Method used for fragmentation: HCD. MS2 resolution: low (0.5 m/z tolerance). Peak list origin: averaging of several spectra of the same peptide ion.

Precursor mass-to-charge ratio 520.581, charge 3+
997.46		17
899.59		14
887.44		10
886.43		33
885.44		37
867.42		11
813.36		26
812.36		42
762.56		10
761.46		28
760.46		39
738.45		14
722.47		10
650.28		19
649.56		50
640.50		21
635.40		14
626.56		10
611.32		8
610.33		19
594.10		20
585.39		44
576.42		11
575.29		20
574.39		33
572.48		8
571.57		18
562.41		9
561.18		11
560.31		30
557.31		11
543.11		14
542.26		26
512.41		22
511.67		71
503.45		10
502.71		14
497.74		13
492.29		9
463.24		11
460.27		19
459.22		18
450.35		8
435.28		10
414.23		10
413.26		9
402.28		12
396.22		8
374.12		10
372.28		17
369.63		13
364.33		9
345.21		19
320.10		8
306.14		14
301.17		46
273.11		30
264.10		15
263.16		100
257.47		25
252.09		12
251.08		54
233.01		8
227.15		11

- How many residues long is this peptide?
  13 residues in total.

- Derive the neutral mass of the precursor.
  A neutral mass of 1558.721 Da follows from (m/z − 1.00728) × 3.

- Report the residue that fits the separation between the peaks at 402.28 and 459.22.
  Subtraction gives 56.94, which matches the residue mass of glycine (G) (57.02).

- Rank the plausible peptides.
  HYTGTPVEHFQPF
ID confidence: 0.99

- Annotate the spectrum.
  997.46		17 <?>
899.59		14 <?>
887.44		10 <?>
886.43		33 <?>
885.44		37 <b_8>
867.42		11 <?>
813.36		26 <?>
812.36		42 <?>
762.56		10 <?>
761.46		28 <?>
760.46		39 <?>
738.45		14 <?>
722.47		10 <?>
650.28		19 <?>
649.56		50 <b_11++>
640.50		21 <?>
635.40		14 <?>
626.56		10 <?>
611.32		8 <?>
610.33		19 <?>
594.10		20 <?>
585.39		44 <b_10++>
576.42		11 <?>
575.29		20 <?>
574.39		33 <?>
572.48		8 <?>
571.57		18 <?>
562.41		9 <?>
561.18		11 <b_5 isotope>
560.31		30 <b_5>
557.31		11 <?>
543.11		14 <?>
542.26		26 <b_5-H2O or y_9-H2O++>
512.41		22 <?>
511.67		71 <b_9++>
503.45		10 <?>
502.71		14 <?>
497.74		13 <?>
492.29		9 <?>
463.24		11 <?>
460.27		19 <?>
459.22		18 <b_4>
450.35		8 <?>
435.28		10 <?>
414.23		10 <?>
413.26		9 <?>
402.28		12 <b_3>
396.22		8 <?>
374.12		10 <a_3 or y_3-NH3>
372.28		17 <?>
369.63		13 <?>
364.33		9 <?>
345.21		19 <?>
320.10		8 <?>
306.14		14 <?>
301.17		46 <b_2>
273.11		30 <a_2>
264.10		15 <?>
263.16		100 <y_2>
257.47		25 <?>
252.09		12 <?>
251.08		54 <?>
233.01		8 <?>
227.15		11 <?>

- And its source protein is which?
  AMP nucleosidase (amn, P0AE12), residues 188 to 200.

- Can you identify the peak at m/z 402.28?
  The peak at m/z 402.28 belongs to b_3, i.e. the first 3 residues (HYT), charge 1+.

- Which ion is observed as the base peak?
  m/z 263.16 is y_2: the last 2 residues (PF), charge 1+.